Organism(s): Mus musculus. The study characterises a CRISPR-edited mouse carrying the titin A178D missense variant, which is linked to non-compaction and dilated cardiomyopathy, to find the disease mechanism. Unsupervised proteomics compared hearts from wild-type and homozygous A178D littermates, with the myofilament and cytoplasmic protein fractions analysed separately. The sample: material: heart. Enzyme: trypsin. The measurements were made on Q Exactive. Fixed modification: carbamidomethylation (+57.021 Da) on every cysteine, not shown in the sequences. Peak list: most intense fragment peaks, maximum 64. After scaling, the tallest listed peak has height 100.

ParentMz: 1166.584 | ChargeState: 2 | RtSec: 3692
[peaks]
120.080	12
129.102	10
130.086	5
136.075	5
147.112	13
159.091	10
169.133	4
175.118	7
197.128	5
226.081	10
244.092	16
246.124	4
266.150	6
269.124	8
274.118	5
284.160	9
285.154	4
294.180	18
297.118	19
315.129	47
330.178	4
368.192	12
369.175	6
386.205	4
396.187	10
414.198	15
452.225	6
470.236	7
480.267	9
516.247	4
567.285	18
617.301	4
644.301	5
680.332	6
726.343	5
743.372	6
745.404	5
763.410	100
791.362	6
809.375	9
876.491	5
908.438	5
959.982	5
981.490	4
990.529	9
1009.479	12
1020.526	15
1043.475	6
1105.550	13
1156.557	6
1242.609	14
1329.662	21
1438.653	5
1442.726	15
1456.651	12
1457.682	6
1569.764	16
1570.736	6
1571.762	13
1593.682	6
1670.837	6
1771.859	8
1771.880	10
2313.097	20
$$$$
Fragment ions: 147.112 y1 +K | 294.180 y2 +F | 480.267 y3 +W | 567.285 y4 +S | 763.410 y6 +PV | 876.491 y7 +I | 990.529 y8 +N | 1105.550 y9 +D | 1242.609 y10 +H | 1329.662 y11 +S | 1442.726 y12 +L | 1571.762 y13 +E | 1670.837 y14 +V | 1771.880 y15 +T | 959.982 y16++ +F | 244.092 b2 +EN | 315.129 b3 +A | 414.198 b4 +V | 1456.651 b13 | 1569.764 b14 +I | 129.102 y1-H2O | 130.086 y1-NH3 | 745.404 y6-H2O | 226.081 b2-H2O | 297.118 b3-H2O | 396.187 b4-H2O | 644.301 b6-H2O | 743.372 b7-H2O | 1438.653 b13-H2O | 169.133 PV-CO internal | 197.128 PV internal | 246.124 SW-CO internal | 266.150 PVS-H2O internal | 274.118 SW internal | 284.160 PVS internal | 285.154 NAV internal | 470.236 PVSW internal | 617.301 PVSWF internal | 120.080 imm F | 159.091 imm W
Match: ENAVFTVELSHDNIPVSWFK, 99%
Molecular formula: C108H158N26O32
Calculated mass: 2331.1535 Da
Matched intensity: 75%
Backbone bonds with an ion: 17 of 19
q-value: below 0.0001
Protein match: Titin (Ttn, A2ASS6)
Precursor neutral mass: 2331.153 Da
Order taken from the database: E1-N2, P15-V16